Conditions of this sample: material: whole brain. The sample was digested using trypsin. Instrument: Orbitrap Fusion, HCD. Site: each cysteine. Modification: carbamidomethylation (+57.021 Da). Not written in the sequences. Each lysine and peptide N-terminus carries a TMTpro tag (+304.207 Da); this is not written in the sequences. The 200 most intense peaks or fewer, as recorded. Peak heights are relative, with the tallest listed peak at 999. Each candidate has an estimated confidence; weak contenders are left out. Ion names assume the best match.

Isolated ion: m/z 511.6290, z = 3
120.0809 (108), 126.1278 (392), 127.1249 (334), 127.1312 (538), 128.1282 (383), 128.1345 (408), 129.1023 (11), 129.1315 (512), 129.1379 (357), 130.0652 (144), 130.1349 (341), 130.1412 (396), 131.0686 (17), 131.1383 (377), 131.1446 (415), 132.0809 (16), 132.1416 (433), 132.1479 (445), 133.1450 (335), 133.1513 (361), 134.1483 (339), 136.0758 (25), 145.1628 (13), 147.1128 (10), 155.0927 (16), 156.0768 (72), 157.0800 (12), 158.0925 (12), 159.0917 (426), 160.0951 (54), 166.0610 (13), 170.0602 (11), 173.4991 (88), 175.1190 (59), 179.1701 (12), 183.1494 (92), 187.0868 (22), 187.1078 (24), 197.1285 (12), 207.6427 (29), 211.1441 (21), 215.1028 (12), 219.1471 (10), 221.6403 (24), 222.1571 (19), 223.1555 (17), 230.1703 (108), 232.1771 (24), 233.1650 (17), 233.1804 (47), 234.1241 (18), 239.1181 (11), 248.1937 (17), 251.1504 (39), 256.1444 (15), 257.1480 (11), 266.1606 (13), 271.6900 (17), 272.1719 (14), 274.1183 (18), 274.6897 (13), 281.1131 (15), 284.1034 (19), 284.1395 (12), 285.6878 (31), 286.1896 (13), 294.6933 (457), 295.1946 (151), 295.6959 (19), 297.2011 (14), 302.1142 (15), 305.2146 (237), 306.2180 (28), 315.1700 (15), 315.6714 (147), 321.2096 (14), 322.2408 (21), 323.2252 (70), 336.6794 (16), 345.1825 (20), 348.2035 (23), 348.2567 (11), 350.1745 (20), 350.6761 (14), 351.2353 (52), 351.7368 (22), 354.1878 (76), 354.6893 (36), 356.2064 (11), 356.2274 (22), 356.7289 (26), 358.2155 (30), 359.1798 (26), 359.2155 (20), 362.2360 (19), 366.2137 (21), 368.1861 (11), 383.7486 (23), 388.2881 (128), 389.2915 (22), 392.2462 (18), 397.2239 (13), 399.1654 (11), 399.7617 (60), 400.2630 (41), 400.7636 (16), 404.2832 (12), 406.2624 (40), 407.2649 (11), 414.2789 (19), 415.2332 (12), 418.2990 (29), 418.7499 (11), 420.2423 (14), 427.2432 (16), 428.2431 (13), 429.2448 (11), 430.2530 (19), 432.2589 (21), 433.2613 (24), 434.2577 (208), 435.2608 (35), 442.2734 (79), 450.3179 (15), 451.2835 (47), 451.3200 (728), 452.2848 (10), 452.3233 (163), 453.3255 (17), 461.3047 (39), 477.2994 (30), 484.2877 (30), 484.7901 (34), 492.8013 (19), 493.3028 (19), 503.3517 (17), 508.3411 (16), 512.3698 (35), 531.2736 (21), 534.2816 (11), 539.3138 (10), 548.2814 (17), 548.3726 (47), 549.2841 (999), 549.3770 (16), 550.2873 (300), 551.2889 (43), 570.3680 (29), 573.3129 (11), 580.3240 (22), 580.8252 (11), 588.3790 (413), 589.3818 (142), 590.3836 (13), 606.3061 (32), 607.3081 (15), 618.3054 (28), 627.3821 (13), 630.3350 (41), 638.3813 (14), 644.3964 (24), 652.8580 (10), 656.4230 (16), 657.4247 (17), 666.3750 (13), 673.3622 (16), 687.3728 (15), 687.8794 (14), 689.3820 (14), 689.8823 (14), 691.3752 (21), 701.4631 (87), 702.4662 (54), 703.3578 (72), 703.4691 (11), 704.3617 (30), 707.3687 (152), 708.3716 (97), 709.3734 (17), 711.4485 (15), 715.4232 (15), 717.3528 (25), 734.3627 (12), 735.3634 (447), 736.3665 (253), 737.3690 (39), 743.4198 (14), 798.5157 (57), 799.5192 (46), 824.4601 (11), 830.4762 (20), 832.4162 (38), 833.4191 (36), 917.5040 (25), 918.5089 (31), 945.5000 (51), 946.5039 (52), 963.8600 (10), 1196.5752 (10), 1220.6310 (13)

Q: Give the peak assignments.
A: 126.1278 [reporter ion] | 127.1249 [reporter ion] | 127.1312 [reporter ion] | 128.1282 [reporter ion] | 128.1345 [reporter ion] | 129.1315 [reporter ion] | 129.1379 [reporter ion] | 130.1349 [reporter ion] | 130.1412 [reporter ion] | 131.1383 [reporter ion] | 131.1446 [reporter ion] | 132.1416 [reporter ion] | 132.1479 [reporter ion] | 133.1450 [reporter ion] | 133.1513 [reporter ion] | 134.1483 [reporter ion] | 159.0917 [imm(W)] | 160.0951 [imm(W) isotope] | 183.1494 [int PL-CO] | 211.1441 [int PL] | 223.1555 [int LH-CO] | 251.1504 [int LH] | 256.1444 [int WP-CO] | 274.1183 [int DW-CO] | 284.1395 [int WP] | 294.6933 [y2++] | 295.1946 [y2++ isotope] | 295.6959 [y2++ 2nd isotope] | 302.1142 [int DW] | 305.2146 [whole tag] | 306.2180 [whole tag isotope] | 348.2035 [int PLH] | 351.2353 [y3++] | 351.7368 [y3++ isotope] | 397.2239 [int WPL] | 399.1654 [int DWP] | 399.7617 [y4++] | 400.2630 [y4++ isotope] | 400.7636 [y4++ 2nd isotope] | 406.2624 [a1+] | 407.2649 [a1+ isotope] | 434.2577 [b1+] | 435.2608 [b1+ isotope] | 451.3200 [y1+] | 452.3233 [y1+ isotope] | 453.3255 [y1+ 2nd isotope] | 484.2877 [y5-NH3++] | 484.7901 [y5-NH3++ isotope] | 492.8013 [y5++] | 493.3028 [y5++ isotope] | 531.2736 [b2-H2O+] | 534.2816 [int WPLH] | 549.2841 [b2+] | 550.2873 [b2+ isotope] | 551.2889 [b2+ 2nd isotope] | 570.3680 [y2-H2O+] | 588.3790 [y2+] | 589.3818 [y2+ isotope] | 590.3836 [y2+ 2nd isotope] | 701.4631 [y3+] | 702.4662 [y3+ isotope] | 703.4691 [y3+ 2nd isotope] | 707.3687 [a3+] | 708.3716 [a3+ isotope] | 709.3734 [a3+ 2nd isotope] | 717.3528 [b3-H2O+] | 735.3634 [b3+] | 736.3665 [b3+ isotope] | 737.3690 [b3+ 2nd isotope] | 798.5157 [y4+] | 799.5192 [y4+ isotope] | 832.4162 [b4+] | 833.4191 [b4+ isotope] | 917.5040 [a5+] | 945.5000 [b5+] | 946.5039 [b5+ isotope]

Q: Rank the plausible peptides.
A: EDWPLHK (confident, 99%)